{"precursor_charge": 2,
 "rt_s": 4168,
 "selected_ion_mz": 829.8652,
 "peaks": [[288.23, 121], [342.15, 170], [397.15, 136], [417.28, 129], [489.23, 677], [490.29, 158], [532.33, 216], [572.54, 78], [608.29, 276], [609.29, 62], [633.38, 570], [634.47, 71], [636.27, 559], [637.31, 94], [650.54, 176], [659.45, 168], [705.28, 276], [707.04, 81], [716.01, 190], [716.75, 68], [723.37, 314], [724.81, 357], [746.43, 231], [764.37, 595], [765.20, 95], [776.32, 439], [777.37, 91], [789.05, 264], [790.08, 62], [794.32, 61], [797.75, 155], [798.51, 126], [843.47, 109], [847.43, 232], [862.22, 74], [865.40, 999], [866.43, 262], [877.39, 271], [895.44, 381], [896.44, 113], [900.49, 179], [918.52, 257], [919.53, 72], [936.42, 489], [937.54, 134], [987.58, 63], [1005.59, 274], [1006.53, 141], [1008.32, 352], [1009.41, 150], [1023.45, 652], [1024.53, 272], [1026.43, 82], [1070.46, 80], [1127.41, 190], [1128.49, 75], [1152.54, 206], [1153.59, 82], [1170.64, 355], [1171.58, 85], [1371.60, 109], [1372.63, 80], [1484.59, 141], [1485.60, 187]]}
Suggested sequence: (pyro)-QVMM(ox)FSATMTDELR, probable, 95%
Molecular formula: C69H111N17O24S3
Theoretical neutral mass: 1657.7150 Da
Precursor error: +0.5 ppm
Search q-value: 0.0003
Taxon: Trypanosoma cruzi
Residues whose order the peaks leave open: Q1-V2
Labelled peaks: 288.23 -> y2 | 417.28 -> y3 | 532.33 -> y4 | 633.38 -> y5 | 764.37 -> y6 | 865.40 -> y7 | 936.42 -> y8 | 1023.45 -> y9 | 1170.64 -> y10 | 659.45 -> y11(2+) | 724.81 -> y12(2+) | 342.15 -> b3 | 489.23 -> b4 | 636.27 -> b5 | 723.37 -> b6 | 794.32 -> b7 | 895.44 -> b8 | 1026.43 -> b9 | 1127.41 -> b10 | 1371.60 -> b12 | 1484.59 -> b13 | 746.43 -> y6-H2O | 847.43 -> y7-H2O | 918.52 -> y8-H2O | 1005.59 -> y9-H2O | 1152.54 -> y10-H2O | 716.01 -> y12-H2O(2+) | 705.28 -> b6-H2O | 776.32 -> b7-H2O | 877.39 -> b8-H2O | 608.29 -> a5 | 490.29 -> b4 isotope | 634.47 -> y5 isotope | 637.31 -> b5 isotope | 765.20 -> y6 isotope | 866.43 -> y7 isotope | 896.44 -> b8 isotope | 937.54 -> y8 isotope | 1024.53 -> y9 isotope | 1128.49 -> b10 isotope | 1171.58 -> y10 isotope | 1372.63 -> b12 isotope

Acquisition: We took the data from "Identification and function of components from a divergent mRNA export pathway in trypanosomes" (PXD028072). The specimen is from Trypanosoma cruzi Dm28c. The peptides come from proteins digested with trypsin. The instrument in this experiment was LTQ Orbitrap XL ETD. Expect fragment mass errors of up to 0.5 m/z.